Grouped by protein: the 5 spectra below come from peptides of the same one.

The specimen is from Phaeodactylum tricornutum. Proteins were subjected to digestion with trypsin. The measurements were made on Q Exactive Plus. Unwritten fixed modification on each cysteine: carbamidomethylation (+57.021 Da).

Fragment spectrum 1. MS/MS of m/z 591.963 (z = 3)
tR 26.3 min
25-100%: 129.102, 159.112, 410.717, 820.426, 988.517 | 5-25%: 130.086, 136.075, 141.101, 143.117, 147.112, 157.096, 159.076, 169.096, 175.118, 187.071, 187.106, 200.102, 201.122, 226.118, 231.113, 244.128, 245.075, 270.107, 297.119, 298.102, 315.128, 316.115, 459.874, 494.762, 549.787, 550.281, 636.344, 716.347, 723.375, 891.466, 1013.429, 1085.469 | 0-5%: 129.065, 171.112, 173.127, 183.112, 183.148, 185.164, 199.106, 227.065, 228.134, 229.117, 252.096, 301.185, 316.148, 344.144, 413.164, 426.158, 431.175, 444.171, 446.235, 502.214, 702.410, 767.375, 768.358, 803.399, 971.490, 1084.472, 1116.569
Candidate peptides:
1. GVSVEDAQPAPSGKFER, high, 99%
Peak annotations:
mz,ion
175.118,y_1
226.118,y_3 2+
636.344,y_5
723.375,y_6
820.426,y_7
410.717,y_7 2+
891.466,y_8
446.235,y_8 2+
988.517,y_9
494.762,y_9 2+
1116.569,y_10
716.347,y_13 2+
157.096,b_2
244.128,b_3
803.399,y_7-NH3
971.490,y_9-NH3
549.787,y_10-H2O 2+
550.281,y_10-NH3 2+
129.102,a_2
141.101,int. PA-CO
159.076,int. DA-CO
159.112,int. VS-CO
169.096,int. PA
187.071,int. DA
187.106,int. VS
200.102,int. AQ
201.122,int. VE-CO
227.065,int. ED-H2O
229.117,int. VE
245.075,int. ED
298.102,int. EDA-H2O
315.128,int. DAQ
316.115,int. EDA
316.148,int. SVE
344.144,int. VED
431.175,int. SVED
444.171,int. EDAQ

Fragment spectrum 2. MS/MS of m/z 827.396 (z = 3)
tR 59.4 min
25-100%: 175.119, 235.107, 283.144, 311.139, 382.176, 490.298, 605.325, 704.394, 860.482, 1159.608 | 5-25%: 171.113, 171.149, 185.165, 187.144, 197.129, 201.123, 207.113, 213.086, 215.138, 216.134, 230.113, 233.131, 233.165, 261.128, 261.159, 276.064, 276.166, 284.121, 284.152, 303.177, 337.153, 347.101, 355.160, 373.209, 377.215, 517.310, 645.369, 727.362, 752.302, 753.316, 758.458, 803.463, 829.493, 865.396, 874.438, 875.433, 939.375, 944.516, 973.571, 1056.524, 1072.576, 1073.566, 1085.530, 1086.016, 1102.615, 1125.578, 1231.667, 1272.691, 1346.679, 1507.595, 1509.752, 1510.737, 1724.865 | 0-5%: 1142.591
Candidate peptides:
1. FYADCVSKYDEELGVVDITTR, high, 99%
Peak annotations:
mz,ion
175.119,y_1
276.166,y_2
377.215,y_3
490.298,y_4
605.325,y_5
704.394,y_6
803.463,y_7
860.482,y_8
973.571,y_9
1102.615,y_10
1346.679,y_12
1509.752,y_13
1724.865,y_15
1085.530,y_19 2+
311.139,b_2
382.176,b_3
1507.595,b_12
283.144,a_2
171.113,int. LG
187.144,int. IT-CO
197.129,int. IT-H2O
215.138,int. IT
216.134,int. SK
276.064,int. DC
347.101,int. ADC
Probably mixed in: SFFISQDAIQTIQR (2+), giving b_2 235.107, y_2 303.177, y_4 517.310, y_5 645.369, y_7 829.493, y_8 944.516, y_9 1072.576, y_10 1159.608, y_11 1272.691

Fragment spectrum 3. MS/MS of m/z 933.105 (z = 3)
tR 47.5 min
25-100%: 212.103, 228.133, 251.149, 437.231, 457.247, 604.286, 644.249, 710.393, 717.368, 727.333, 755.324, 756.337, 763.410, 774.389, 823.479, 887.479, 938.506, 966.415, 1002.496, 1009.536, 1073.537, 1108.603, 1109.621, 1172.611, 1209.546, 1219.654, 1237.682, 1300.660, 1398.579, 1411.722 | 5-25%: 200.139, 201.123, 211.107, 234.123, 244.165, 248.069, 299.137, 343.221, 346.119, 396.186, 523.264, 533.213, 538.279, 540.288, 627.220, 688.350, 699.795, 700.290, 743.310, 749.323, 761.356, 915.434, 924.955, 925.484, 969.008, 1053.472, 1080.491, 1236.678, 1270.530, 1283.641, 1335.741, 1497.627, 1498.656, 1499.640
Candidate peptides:
1. IHWTGCPNSCGQVQVADIGIM(+15.99)GGPAR, high, 99%
Peak annotations:
mz,ion
457.247,y_5
604.286,y_6
717.368,y_7
774.389,y_8
887.479,y_9
1002.496,y_10
1073.537,y_11
1172.611,y_12
1300.660,y_13
251.149,b_2
437.231,b_3
538.279,b_4
755.324,b_6
966.415,b_8
1053.472,b_9
1270.530,b_11
1398.579,b_12
699.795,b_12 2+
1497.627,b_13
749.323,b_13 2+
540.288,y_6-CH4SO
710.393,y_8-CH4SO
823.479,y_9-CH4SO
938.506,y_10-CH4SO
1009.536,y_11-CH4SO
1108.603,y_12-CH4SO
1283.641,y_13-NH3
1335.741,y_14-CH4SO
727.333,a_6
200.139,int. QV-CO
212.103,int. PN
228.133,int. QV
248.069,int. SC
346.119,int. CGQ
700.290,b_12 2+ isotope

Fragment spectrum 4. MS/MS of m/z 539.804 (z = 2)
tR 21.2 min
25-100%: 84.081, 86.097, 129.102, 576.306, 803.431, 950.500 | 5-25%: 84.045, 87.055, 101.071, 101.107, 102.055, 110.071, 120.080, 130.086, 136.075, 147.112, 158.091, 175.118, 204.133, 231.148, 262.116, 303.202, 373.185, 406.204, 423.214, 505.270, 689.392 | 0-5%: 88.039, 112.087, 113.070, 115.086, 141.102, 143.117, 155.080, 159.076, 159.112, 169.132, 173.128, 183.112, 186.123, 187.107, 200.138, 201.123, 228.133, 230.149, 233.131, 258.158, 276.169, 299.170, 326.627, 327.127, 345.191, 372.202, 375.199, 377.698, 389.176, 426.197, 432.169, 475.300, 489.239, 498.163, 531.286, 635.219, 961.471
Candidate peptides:
1. KFNIAVSGSR, high, 99%
Peak annotations:
mz,ion
175.118,y_1
406.204,y_4
505.270,y_5
576.306,y_6
689.392,y_7
803.431,y_8
950.500,y_9
276.169,b_2
158.091,y_1-NH3
389.176,y_4-NH3
258.158,b_2-H2O
372.202,b_3-H2O
373.185,b_3-NH3
101.107,a_1
531.286,parent-NH3 2+
299.170,int. NIA
375.199,int. FNI
84.081,K-NH3 immonium
86.097,L/I immonium
87.055,N immonium
112.087,R-NH3 immonium
120.080,F immonium

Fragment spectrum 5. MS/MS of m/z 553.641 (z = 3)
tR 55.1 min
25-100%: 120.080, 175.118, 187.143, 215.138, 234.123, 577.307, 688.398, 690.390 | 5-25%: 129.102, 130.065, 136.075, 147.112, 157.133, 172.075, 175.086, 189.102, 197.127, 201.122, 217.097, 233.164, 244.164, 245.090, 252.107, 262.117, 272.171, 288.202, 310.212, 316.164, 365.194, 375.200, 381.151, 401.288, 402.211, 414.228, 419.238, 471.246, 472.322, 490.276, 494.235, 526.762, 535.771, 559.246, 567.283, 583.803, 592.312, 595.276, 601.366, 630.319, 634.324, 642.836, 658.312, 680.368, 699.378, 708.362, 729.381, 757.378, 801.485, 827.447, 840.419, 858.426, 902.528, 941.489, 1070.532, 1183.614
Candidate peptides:
1. ADRESVVTLSEAILR, high, 99%
Peak annotations:
mz,ion
175.118,y_1
288.202,y_2
401.288,y_3
472.322,y_4
601.366,y_5
688.398,y_6
801.485,y_7
902.528,y_8
559.246,b_5
658.312,b_6
757.378,b_7
858.426,b_8
840.419,b_8-H2O
630.319,a_6
729.381,a_7

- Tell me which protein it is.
  Ferredoxin--nitrite reductase, chloroplastic (PTTT1_LOCUS13892, A0A8J9SIH4).

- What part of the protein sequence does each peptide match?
  FYADCVSKYDEELGVVDITTR (36-56), KFNIAVSGSR (141-150), ADRESVVTLSEAILR (201-215), GVSVEDAQPAPSGKFER (257-273), IHWTGCPNSCGQVQVADIGIMGGPAR (402-427).

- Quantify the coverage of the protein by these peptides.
  Together they cover 89 out of 488 residues (18%).